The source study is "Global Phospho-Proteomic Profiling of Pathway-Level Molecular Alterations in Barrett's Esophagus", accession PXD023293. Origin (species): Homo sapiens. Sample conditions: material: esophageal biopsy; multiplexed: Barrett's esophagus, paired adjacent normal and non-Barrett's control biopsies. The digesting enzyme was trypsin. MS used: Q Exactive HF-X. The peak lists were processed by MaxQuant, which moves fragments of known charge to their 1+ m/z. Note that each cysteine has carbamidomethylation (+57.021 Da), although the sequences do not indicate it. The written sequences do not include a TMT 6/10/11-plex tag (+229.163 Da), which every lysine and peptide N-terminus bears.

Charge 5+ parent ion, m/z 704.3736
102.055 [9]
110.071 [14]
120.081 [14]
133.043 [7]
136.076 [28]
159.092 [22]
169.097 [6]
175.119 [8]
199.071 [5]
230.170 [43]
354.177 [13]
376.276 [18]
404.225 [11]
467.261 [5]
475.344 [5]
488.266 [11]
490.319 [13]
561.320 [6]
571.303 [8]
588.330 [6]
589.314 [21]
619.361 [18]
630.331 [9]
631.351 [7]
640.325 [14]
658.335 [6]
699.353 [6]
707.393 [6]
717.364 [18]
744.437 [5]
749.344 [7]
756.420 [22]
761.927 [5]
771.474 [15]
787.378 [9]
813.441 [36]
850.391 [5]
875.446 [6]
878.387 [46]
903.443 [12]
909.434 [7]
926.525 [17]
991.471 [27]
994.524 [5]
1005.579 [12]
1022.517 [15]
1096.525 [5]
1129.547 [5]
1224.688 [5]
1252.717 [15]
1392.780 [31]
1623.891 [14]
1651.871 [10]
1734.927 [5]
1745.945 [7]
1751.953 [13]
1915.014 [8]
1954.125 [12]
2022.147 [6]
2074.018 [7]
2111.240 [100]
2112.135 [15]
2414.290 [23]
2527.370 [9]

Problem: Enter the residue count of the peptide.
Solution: 25 amino acid residues.

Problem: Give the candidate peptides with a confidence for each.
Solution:
* GSNTCELIFEDCKIPAANILGHENK 0.99

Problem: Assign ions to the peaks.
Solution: 376.276 y1, 490.319 y2, 619.361 y3, 756.420 y4, 813.441 y5, 926.525 y6, 1224.688 y9, 1392.780 y11, 2414.290 y17, 2527.370 y18, 488.266 b3, 589.314 b4, 749.344 b5, 878.387 b6, 991.471 b7, 744.437 y12-H2O++, 571.303 b4-H2O, 561.320 a4, 850.391 a6, 354.177 PAAN internal, 467.261 PAANI internal, 102.055 imm(E), 110.071 imm(H), 120.081 imm(F), 133.043 imm(C(cam)), 230.170 whole tag

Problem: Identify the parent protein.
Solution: Isovaleryl-CoA dehydrogenase, mitochondrial (IVD, P26440), residues 250 to 274.

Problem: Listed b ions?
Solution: b3, b4, b5, b6 and b7.

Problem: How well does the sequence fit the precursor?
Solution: The error is +0.1 ppm relative to the theoretical m/z of 704.3735.

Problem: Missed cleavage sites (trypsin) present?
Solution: 1 missed: after K13.